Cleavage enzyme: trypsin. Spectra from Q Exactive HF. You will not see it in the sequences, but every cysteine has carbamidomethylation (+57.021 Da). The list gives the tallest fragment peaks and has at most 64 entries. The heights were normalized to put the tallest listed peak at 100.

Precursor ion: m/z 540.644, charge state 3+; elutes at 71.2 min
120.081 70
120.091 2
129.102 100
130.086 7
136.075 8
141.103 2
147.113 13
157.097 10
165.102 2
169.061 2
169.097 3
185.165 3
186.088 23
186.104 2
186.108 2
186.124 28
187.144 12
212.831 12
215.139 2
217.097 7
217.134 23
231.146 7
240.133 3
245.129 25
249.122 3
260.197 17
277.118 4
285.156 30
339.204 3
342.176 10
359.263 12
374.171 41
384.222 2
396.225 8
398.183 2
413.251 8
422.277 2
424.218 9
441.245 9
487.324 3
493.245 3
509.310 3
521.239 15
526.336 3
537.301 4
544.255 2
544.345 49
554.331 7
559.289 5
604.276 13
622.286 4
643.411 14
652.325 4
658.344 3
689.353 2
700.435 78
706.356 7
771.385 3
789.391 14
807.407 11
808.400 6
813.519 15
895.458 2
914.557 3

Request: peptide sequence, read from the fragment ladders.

The 3+ precursor at m/z 540.644 corresponds to a neutral mass of 1618.910 Da.

y ions: C-terminus first, starting mass water plus a proton (19.018):
y1 147.113: +128.095 = K
y2 260.197: +113.084 = L/I
y3 359.263: +99.066 = V
y4 487.324: +128.061 = Q
y5 544.345: +57.021 = G
y6 643.411: +99.066 = V
y7 700.435: +57.024 = G
y8 813.519: +113.084 = L/I
Remaining mass between the last y ion and MH+: 806.40 = a stretch that the mass alone does not identify

b-ion ladder, read starting at the N-terminus, from a single proton (1.007):
b2 186.124: +185.117 = possibly G + K (order not shown)
b? 559.289: +373.165 = a stretch that the mass alone does not identify
b? 706.356: +147.067 = F
b? 807.407: +101.051 = T

These steps get as far as [185.117][373.165]FTLGVGQVLK, leaving the gaps open. L stands for leucine or isoleucine, which have the same mass.

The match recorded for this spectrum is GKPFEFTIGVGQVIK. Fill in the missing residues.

185.117 = GK (calculated 185.116)
373.165 = PFE (calculated 373.164)
Whole peptide: calculated 1618.908 Da, measured 1618.910.

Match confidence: almost certain
Assigned peaks: Imm-F 120.081; y1-H2O 129.102; y1-NH3 130.086; y1 147.113; int GV 157.097; b2-NH3 169.097; int GQ 186.088; b2 186.124; int TI-CO 187.144; int TI 215.139; int PF-CO 217.134; int PF 245.129; int FT 249.122; y2 260.197; int FE 277.118; int VGQ 285.156; int GVGQ 342.176; y3 359.263; int PFE 374.171; int VGQV 384.222; y4 487.324; int PFEF 521.239; y5 544.345; b5 559.289; int PFEFT 622.286; y6 643.411; y7 700.435; b6 706.356; b7-H2O 789.391; b7 807.407; y8 813.519